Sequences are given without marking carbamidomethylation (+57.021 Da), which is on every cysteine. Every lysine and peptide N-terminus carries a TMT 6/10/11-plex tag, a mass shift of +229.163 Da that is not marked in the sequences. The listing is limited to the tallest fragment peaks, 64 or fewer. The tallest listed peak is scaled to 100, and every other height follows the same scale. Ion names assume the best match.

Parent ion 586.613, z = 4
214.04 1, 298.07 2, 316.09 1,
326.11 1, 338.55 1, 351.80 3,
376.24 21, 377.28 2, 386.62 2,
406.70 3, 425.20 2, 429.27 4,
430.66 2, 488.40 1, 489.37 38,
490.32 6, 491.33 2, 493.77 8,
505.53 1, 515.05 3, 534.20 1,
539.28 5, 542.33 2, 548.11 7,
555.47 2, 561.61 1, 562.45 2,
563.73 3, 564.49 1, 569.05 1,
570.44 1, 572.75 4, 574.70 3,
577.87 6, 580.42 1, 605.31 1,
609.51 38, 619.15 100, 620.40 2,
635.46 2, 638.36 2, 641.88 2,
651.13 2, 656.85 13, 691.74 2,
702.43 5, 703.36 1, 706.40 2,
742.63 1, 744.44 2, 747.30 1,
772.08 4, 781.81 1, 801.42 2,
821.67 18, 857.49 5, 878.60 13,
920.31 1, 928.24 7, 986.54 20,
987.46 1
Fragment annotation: y4²⁺ at 351.80 | y1 at 376.24 | y1+i at 377.28 | y2 at 489.37 | y2+i at 490.32 | y8²⁺ at 563.73 | b7²⁺ at 609.51 | y4 at 702.43 | y4+i at 703.36 | b9-H2O²⁺ at 706.40 | b10²⁺ at 772.08 | b11²⁺ at 821.67 | b12²⁺ at 878.60 | b13²⁺ at 928.24
Ranked matches:
* VEAM[Oxidation]ALKPDLVNVIK (0.99)
Theoretical neutral mass: 2342.4216 Da
Explained intensity: 41%
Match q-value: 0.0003
Source protein: DNA polymerase alpha catalytic subunit (POLA1, P09884)
Protein positions: 516-530
Protein's organism: Homo sapiens
Neutral mass: 2342.423 Da
Stretches of unproven order: V1-K7, P8-L10

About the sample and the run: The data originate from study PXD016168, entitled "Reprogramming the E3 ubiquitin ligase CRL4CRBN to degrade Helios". The sample was obtained from Homo sapiens. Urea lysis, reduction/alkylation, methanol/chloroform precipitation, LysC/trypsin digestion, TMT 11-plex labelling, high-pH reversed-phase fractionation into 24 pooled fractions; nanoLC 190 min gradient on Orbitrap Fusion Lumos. Recorded for this sample: run type: fraction series; strain: Jurkat; material: cells; health: T-cell acute lymphoblastic leukemia cell line; time: 4 hours; tmt channels: vehicle (DMSO) x3, ALV1 1 µM, ALV2 1 µM; fraction: 5. The digest was prepared with trypsin. MS/MS on Orbitrap Fusion Lumos, fragmentation by CID. Fragment m/z values are accurate only to about 0.5.